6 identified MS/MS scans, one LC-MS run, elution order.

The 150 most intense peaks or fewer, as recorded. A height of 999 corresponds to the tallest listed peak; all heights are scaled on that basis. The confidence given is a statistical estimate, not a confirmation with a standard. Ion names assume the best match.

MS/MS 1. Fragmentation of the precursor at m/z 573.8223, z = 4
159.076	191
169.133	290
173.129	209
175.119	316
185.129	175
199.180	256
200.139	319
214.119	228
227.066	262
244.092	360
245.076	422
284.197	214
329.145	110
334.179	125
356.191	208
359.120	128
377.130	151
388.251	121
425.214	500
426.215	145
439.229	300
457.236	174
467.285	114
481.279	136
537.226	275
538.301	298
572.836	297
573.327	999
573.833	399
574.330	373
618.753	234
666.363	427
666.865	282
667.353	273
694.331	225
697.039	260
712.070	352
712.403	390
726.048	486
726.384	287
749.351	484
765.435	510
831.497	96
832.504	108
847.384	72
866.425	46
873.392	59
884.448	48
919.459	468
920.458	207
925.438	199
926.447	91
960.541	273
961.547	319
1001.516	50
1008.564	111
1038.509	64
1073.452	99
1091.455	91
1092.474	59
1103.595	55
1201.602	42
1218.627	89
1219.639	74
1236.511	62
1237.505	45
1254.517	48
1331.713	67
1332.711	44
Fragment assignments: 1103.60 (y9) | 1218.63 (y10) | 1331.71 (y11) | 666.36 (y11 2+) | 712.07 (y18 3+) | 159.08 (b2) | 765.44 (b7) | 961.55 (b9) | 481.28 (b9 2+) | 1201.60 (y10-NH3) | 1008.56 (y17-NH3 2+) | 666.87 (y11 2+ 13C) | 712.40 (y18 3+ 13C) | 1219.64 (y10 13C) | 1332.71 (y11 13C)
Suggested sequence: SATVLRHPVLDESLIREQTK
Reliability: 0.90
Alternatives: none close
Molecular formula: C99H170N30O32
Matched intensity: 20%
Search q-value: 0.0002
Another precursor seems to contribute: EDHGRGYFEYIEENKYSR/4 at m/z 573.76, with 175.12 (y1) | 245.08 (b2) | 425.21 (y3) | 667.35 (y5) | 925.44 (y7) | 1091.46 (b9) | 1254.52 (b10)

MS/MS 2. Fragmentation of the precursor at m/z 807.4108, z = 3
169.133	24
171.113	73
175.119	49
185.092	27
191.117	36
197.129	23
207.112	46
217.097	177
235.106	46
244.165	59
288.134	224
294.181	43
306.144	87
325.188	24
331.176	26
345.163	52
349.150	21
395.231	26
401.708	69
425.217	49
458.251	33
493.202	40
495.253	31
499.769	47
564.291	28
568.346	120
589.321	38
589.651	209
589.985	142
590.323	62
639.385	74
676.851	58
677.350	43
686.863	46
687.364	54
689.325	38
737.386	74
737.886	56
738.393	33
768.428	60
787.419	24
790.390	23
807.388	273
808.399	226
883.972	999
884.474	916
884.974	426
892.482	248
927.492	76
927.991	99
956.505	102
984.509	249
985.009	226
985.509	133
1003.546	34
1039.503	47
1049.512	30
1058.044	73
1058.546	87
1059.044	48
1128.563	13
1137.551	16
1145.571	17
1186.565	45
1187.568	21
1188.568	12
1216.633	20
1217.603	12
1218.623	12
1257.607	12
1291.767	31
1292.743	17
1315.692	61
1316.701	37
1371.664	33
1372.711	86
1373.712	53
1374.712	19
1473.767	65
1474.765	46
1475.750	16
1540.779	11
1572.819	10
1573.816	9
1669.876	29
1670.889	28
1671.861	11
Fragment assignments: 1003.55 (y10) | 1218.62 (y13) | 1315.69 (y14) | 1372.71 (y15) | 686.86 (y15 2+) | 1473.77 (y16) | 737.39 (y16 2+) | 1572.82 (y17) | 1669.88 (y18) | 883.97 (y19 2+) | 927.49 (y20 2+) | 984.51 (y22 2+) | 1058.04 (y23 2+) | 235.11 (b2) | 306.14 (b3) | 1137.55 (b25 2+) | 1049.51 (y23-NH3 2+) | 217.10 (b2-H2O) | 288.13 (b3-H2O) | 1128.56 (b25-H2O 2+) | 207.11 (a2) | 169.13 (int(PV-CO)) | 185.09 (int(SP)) | 197.13 (int(PV)) | 294.18 (int(PPV)) | 349.15 (int(FGGS)) | 395.23 (int(PPVT)) | 687.36 (y15 2+ 13C) | 737.89 (y16 2+ 13C) | 738.39 (y16 2+ 13C2) | 884.47 (y19 2+ 13C) | 884.97 (y19 2+ 13C2) | 927.99 (y20 2+ 13C) | 985.01 (y22 2+ 13C) | 985.51 (y22 2+ 13C2) | 1058.55 (y23 2+ 13C) | 1059.04 (y23 2+ 13C2) | 1316.70 (y14 13C) | 1373.71 (y15 13C) | 1374.71 (y15 13C2) | 1474.77 (y16 13C) | 1573.82 (y17 13C) | 1670.89 (y18 13C)
Suggested sequence: FSAFGGSPPVTGPGSASALRSPTSGK
Reliability: 0.99
Alternatives: none close
Molecular formula: C106H166N30O35
Matched intensity: 65%
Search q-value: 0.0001

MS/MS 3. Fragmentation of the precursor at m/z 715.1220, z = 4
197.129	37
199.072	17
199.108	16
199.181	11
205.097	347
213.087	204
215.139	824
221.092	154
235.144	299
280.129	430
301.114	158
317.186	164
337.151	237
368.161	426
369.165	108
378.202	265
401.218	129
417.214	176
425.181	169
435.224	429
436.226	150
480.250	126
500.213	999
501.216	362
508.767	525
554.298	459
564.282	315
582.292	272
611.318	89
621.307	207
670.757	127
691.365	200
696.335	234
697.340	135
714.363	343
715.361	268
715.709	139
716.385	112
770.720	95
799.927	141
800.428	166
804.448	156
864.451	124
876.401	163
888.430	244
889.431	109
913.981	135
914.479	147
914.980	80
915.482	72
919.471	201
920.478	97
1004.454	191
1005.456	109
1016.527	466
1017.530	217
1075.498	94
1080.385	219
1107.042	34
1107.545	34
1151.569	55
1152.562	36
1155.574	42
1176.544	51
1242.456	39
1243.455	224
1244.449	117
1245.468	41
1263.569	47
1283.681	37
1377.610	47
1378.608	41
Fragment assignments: 691.37 (y6) | 804.45 (y7) | 919.47 (y8) | 1016.53 (y9) | 508.77 (y9 2+) | 888.43 (b8) | 1155.57 (b11) | 1283.68 (b12) | 889.43 (b8 13C) | 920.48 (y8 13C) | 1017.53 (y9 13C)
Suggested sequence: TSELEKEAPLGKGIDSSVPDIESLSQK
Reliability: 0.90
Alternatives: none close
Molecular formula: C122H205N31O47
Matched intensity: 17%
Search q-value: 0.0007
Another precursor seems to contribute: YVELFLNSTAGASGGAYEHR/3 at m/z 714.68, with 876.40 (y8) | 1004.45 (y10) | 1075.50 (y11) | 1176.54 (y12) | 1263.57 (y13) | 1377.61 (y14)

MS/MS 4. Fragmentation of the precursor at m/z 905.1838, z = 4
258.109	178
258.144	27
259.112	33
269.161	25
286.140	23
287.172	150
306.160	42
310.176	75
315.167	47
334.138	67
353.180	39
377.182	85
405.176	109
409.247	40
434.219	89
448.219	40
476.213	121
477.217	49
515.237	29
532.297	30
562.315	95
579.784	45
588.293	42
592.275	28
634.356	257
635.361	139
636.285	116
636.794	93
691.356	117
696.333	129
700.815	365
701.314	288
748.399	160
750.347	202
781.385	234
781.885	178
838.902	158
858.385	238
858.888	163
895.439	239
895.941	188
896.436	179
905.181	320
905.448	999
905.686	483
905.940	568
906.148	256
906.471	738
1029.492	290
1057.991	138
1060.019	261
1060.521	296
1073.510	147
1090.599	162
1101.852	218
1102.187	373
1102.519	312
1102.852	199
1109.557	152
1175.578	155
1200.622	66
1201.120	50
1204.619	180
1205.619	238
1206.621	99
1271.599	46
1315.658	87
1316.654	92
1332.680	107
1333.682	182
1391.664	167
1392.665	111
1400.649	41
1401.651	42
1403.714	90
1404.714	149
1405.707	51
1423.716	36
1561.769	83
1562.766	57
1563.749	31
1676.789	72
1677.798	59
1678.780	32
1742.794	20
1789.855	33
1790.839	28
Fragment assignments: 306.16 (y2) | 434.22 (y3) | 562.32 (y4) | 691.36 (y5) | 1175.58 (y9) | 588.29 (y9 2+) | 1391.66 (y11) | 696.33 (y11 2+) | 1561.77 (y13) | 781.39 (y13 2+) | 1676.79 (y14) | 838.90 (y14 2+) | 1789.86 (y15) | 895.44 (y15 2+) | 1060.02 (y18 2+) | 1109.56 (y19 2+) | 1101.85 (y29 3+) | 315.17 (b4) | 1271.60 (b13) | 636.29 (b13 2+) | 700.82 (b14 2+) | 750.35 (b15 2+) | 858.39 (b17 2+) | 579.78 (y9-NH3 2+) | 515.24 (b6-H2O) | 287.17 (a4) | 905.18 (precursor 4+) | 258.14 (int(EK)) | 286.14 (int(IDG)) | 701.31 (b14 2+ 13C) | 781.89 (y13 2+ 13C) | 858.89 (b17 2+ 13C) | 895.94 (y15 2+ 13C) | 896.44 (y15 2+ 13C2) | 1060.52 (y18 2+ 13C) | 1102.19 (y29 3+ 13C) | 1102.52 (y29 3+ 13C2) | 1102.85 (y29 3+ 13C3) | 1392.67 (y11 13C) | 1562.77 (y13 13C) | 1677.80 (y14 13C)
Suggested sequence: GSGLSMSAARSEHEVSEIIDGLSEQENLEKQMR
Reliability: 0.90
Alternatives: none close
Molecular formula: C147H245N45O57S2
Matched intensity: 47%
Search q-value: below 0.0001
Another precursor seems to contribute: AADFAQDIDINPGAVYK/2 at m/z 904.45, with 258.11 (b3) | 310.18 (y2) | 405.18 (b4) | 409.25 (y3) | 476.21 (b5) | 634.36 (y6) | 748.40 (y7) | 1204.62 (y11) | 1332.68 (y12) | 1403.71 (y13)

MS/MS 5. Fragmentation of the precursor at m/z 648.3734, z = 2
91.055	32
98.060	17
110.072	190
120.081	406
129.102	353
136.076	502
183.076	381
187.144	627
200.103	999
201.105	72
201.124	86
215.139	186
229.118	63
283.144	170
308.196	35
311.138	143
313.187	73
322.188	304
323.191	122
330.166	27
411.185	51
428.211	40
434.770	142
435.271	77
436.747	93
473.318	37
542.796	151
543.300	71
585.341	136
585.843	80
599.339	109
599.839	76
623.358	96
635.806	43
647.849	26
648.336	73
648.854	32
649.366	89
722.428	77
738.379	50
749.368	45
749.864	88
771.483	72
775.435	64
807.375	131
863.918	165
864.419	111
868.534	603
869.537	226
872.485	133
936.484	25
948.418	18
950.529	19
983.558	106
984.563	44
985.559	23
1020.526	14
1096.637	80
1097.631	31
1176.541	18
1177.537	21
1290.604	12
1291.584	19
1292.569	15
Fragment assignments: 771.48 (y7) | 868.53 (y8) | 434.77 (y8 2+) | 983.56 (y9) | 1096.64 (y10) | 200.10 (b2) | 313.19 (b3) | 428.21 (b4) | 129.10 (y1-H2O) | 183.08 (b2-NH3) | 411.19 (b4-NH3) | 308.20 (int(PPL)) | 623.36 (int(PPLMAL)) | 201.11 (b2 13C) | 435.27 (y8 2+ 13C) | 869.54 (y8 13C) | 984.56 (y9 13C) | 985.56 (y9 13C2) | 1097.63 (y10 13C)
Suggested sequence: AQLDPPLMALVK
Reliability: 0.90
Alternatives: none close
Molecular formula: C59H102N14O16S
Matched intensity: 42%
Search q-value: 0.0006

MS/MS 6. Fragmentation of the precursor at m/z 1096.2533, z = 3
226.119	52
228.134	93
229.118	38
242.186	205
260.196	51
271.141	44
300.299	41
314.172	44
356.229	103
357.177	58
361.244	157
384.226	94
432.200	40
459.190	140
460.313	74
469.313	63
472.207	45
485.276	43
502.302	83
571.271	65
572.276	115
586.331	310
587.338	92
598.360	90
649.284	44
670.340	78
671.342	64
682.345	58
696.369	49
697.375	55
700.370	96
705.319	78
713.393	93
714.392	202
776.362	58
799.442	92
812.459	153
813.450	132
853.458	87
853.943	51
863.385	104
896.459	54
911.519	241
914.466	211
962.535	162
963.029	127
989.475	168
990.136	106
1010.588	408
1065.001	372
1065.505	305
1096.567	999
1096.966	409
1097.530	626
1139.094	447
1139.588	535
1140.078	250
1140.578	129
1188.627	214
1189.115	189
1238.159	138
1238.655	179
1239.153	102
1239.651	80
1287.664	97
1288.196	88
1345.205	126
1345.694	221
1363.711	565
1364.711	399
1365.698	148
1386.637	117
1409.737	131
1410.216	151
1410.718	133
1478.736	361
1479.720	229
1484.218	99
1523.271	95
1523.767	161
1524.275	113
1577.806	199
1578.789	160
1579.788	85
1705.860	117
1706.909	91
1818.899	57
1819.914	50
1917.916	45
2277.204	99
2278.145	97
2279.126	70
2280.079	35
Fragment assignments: 260.20 (y2) | 361.24 (y3) | 460.31 (y4) | 1363.71 (y12) | 1478.74 (y13) | 1577.81 (y14) | 853.46 (y15 2+) | 2277.20 (y20) | 1139.09 (y20 2+) | 1188.63 (y21 2+) | 1238.16 (y22 2+) | 1345.21 (y24 2+) | 1409.74 (y25 2+) | 1523.27 (y27 2+) | 242.19 (b2) | 356.23 (b3) | 469.31 (b4) | 598.36 (b5) | 713.39 (b6) | 812.46 (b7) | 911.52 (b8) | 1010.59 (b9) | 962.54 (b17 2+) | 228.13 (int(NL)) | 314.17 (int(DVV)) | 357.18 (int(NLE)) | 459.19 (int(PTME)) | 472.21 (int(NLED)) | 485.28 (int(KNLE)) | 572.28 (int(PTMEI)) | 700.37 (int(PTMEIK)) | 963.03 (b17 2+ 13C) | 1139.59 (y20 2+ 13C) | 1238.66 (y22 2+ 13C) | 1239.15 (y22 2+ 13C2) | 1239.65 (y22 2+ 13C3) | 1364.71 (y12 13C) | 1523.77 (y27 2+ 13C) | 1524.28 (y27 2+ 13C2)
Suggested sequence: LKNLEDVVVPTMEIKVDPTGEYENLVTIK
Reliability: 0.99
Alternatives: none close
Molecular formula: C147H244N34O48S
Matched intensity: 46%
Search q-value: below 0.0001

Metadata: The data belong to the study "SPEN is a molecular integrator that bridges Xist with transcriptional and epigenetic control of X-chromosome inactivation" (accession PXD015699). organism=Mus musculus. The study asks how the Xist-binding protein SPEN mediates gene silencing during X-chromosome loss of activity in mouse embryos and embryonic stem cells. Proteomics after GFP-trap pull-down from nuclear extracts was used to identify protein partners of SPEN's SPOC domain. Nuclear extracts from 50 million cells, sonication and Benzonase digestion, overnight GFP-trap magnetic agarose immunoprecipitation, five washes. The sample: material: nuclear extract; extract: GFP-trap immunoprecipitate. The digest was prepared with trypsin. The measurements used Q Exactive HF-X as the mass spectrometer and HCD for fragmentation.